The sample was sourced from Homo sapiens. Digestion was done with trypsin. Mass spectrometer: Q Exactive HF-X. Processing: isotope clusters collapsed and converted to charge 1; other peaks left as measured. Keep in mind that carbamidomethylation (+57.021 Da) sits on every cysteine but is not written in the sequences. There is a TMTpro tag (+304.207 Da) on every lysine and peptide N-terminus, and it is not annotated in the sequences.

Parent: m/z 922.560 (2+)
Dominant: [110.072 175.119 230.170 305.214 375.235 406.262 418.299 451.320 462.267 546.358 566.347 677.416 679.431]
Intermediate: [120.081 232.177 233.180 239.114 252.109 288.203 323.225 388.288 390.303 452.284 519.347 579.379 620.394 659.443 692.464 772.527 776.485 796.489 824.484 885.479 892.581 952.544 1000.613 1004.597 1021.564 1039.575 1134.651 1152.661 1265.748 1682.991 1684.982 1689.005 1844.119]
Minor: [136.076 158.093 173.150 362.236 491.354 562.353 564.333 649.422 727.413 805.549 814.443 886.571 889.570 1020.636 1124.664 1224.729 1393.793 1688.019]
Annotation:
- 120.081: F immonium
- 305.214: tag ion
- 406.262: b1
- 451.320: y1
- 491.354: a2
- 519.347: b2
- 562.353: y2-NH3
- 579.379: y2
- 620.394: b3
- 649.422: a4
- 677.416: b4
- 692.464: y3
- 796.489: a5
- 805.549: y4
- 824.484: b5
- 892.581: y5
- 952.544: b6
- 1020.636: y6
- 1021.564: b7-H2O
- 1039.575: b7
- 1124.664: a8
- 1134.651: b8-H2O
- 1152.661: b8
- 1224.729: y8
- 1265.748: b9
- 1393.793: b10
- 1844.119: p
Proposed peptides:
1) TITGFQSLIQK | near certain
Modifications: only the fixed ones
Calculated monoisotopic mass: 1843.1064 Da
Backbone bonds with an ion: 10 of 10
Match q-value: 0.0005
From protein: Myotubularin-related protein 10 (MTMR10, Q9NXD2)
Protein positions: 427-437
Taxon: Homo sapiens
Precursor neutral mass: 1843.105 Da